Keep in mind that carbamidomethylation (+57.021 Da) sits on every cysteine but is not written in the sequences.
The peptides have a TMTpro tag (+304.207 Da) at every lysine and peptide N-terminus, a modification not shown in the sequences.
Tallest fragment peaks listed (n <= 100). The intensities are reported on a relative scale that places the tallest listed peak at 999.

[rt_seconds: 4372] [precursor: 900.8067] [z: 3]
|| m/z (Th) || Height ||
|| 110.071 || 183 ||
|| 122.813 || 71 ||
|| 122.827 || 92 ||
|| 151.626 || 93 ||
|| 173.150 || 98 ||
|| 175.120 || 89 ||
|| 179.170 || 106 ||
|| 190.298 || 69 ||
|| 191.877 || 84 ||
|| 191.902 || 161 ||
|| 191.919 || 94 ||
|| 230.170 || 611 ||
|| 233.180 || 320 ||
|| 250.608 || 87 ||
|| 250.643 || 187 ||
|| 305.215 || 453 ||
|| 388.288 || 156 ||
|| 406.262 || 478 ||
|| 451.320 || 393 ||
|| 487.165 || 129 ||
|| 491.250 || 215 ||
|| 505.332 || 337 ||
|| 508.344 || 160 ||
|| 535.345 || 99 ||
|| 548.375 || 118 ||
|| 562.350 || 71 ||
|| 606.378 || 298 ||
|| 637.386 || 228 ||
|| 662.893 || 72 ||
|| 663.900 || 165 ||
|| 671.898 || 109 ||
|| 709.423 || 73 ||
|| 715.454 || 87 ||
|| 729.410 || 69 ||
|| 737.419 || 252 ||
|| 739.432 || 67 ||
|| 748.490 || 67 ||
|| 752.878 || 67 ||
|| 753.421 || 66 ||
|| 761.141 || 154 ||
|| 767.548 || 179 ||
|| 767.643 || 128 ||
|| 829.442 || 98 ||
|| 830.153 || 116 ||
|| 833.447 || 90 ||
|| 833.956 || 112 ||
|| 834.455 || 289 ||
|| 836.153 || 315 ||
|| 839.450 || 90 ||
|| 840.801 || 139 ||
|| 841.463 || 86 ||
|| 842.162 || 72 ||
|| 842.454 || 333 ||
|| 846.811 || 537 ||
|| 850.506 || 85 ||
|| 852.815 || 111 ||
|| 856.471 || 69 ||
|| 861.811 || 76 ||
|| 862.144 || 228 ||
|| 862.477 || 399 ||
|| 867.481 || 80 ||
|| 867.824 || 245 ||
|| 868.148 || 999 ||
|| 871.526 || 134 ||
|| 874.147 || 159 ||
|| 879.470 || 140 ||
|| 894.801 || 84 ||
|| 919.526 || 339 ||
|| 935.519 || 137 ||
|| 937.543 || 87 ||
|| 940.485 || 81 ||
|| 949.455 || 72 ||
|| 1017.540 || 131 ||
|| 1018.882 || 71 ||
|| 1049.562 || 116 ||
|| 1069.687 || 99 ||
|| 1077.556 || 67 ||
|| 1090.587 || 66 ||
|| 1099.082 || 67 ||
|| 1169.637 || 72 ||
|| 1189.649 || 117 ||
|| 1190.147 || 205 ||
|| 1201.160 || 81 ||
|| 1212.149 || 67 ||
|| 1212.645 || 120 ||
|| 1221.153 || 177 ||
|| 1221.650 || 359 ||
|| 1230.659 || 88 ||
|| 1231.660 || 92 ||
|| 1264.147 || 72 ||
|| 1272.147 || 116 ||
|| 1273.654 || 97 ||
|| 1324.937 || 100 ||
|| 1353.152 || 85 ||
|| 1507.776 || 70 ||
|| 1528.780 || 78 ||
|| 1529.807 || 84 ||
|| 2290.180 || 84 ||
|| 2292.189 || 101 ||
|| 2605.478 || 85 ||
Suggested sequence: TVTM[Oxidation]IS[Phospho]PEDEQKGEK
Confidence: secure, 98%
Modifications: oxidation on M4 and phosphorylation on S6
Formula: C94[13C]21H194N21[15N]6O41PS
Error: +2.7 ppm
Intensity explained: 29%
Bond coverage: 9 of 14
Interpreted peaks: parent-H3PO4^3 = 868.15 | b1 = 406.26 | whole tag = 305.22 | y1 = 451.32 | b2 = 505.33 | b3 = 606.38 | y9^2 = 834.46 | y3 = 637.39 | y6^2 = 663.90 | parent-CH4SO^3 = 879.47 | b6-H3PO4 = 935.52 | y13-H3PO4^2 = 1049.56 | y4 = 1069.69 | y4^2 = 535.35 | parent-H2O^3 = 894.80 | y2-H2O = 562.35 | y14-H3PO4^2 = 1099.08 | b4 = 753.42

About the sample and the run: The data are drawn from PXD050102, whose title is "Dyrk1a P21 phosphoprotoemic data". The sample was sourced from Mus musculus. Sample conditions: material: whole brain; time: postnatal day 21; extract: phosphopeptide immunoaffinity enrichment. The enzyme used for digestion was trypsin. The fragmentation method was HCD, and the measurements were made on Orbitrap Fusion.